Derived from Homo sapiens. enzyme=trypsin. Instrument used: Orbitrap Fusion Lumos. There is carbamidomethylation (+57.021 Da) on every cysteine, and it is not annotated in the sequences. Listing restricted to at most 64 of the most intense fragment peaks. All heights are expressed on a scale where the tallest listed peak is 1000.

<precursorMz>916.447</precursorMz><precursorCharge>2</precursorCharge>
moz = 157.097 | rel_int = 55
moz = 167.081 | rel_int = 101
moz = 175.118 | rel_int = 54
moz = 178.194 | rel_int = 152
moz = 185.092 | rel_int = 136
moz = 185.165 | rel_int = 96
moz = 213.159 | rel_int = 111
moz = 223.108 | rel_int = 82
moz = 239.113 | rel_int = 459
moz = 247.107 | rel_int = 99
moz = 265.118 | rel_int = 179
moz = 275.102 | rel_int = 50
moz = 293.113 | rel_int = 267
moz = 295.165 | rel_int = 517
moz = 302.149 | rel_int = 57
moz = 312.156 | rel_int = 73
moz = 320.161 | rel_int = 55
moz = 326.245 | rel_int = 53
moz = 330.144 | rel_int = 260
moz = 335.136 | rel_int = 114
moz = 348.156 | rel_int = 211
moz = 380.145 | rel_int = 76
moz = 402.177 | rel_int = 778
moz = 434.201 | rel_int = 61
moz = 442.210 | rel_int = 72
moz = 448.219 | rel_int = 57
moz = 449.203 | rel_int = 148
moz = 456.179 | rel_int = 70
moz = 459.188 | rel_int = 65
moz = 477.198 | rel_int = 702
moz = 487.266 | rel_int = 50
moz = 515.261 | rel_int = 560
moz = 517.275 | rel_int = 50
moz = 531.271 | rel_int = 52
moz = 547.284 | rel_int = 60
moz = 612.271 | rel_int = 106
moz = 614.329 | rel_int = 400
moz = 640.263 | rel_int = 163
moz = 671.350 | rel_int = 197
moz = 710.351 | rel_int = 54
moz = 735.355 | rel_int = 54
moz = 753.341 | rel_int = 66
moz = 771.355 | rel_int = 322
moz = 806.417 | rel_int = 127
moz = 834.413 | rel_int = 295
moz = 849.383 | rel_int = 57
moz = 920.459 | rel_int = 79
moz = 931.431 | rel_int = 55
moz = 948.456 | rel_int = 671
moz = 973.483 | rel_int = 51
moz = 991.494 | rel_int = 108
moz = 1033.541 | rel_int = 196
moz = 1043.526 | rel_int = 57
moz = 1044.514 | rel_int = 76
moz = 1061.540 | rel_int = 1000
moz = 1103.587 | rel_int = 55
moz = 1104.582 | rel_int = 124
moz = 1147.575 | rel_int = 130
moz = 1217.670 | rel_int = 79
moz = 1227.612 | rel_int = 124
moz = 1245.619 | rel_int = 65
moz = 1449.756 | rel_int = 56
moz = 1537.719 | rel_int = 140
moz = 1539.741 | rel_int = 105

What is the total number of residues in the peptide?
A total of 15 residues.

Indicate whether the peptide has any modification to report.
Nope.

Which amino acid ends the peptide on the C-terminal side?
L/I, that is, leucine or isoleucine.

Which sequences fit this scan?
THYIVGYNLPSYEYL, 99%

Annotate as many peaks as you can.
157.10 internal-VG; 167.08 internal-PS-H2O; 185.09 internal-PS; 185.17 internal-IV-CO; 213.16 internal-IV; 239.11 b2; 265.12 internal-YE-CO; 275.10 internal-YE-H2O; 293.11 internal-YE; 295.17 y2; 320.16 internal-VGY; 330.14 internal-PSY-H2O; 335.14 internal-GYN; 348.16 internal-PSY; 380.15 internal-SYE; 402.18 b3; 434.20 internal-VGYN; 448.22 internal-GYNL; 456.18 internal-YEY; 477.20 internal-PSYE; 487.27 a4; 515.26 b4; 531.27 b9^2; 614.33 b5; 640.26 internal-PSYEY; 671.35 b6; 753.34 y6-H2O; 771.36 y6; 806.42 a7; 834.41 b7; 920.46 a8; 931.43 b8-NH3; 948.46 b8; 1033.54 a9; 1043.53 b9-H2O; 1044.51 b9-NH3; 1061.54 b9; 1227.61 b11-H2O; 1245.62 b11; 1537.72 b13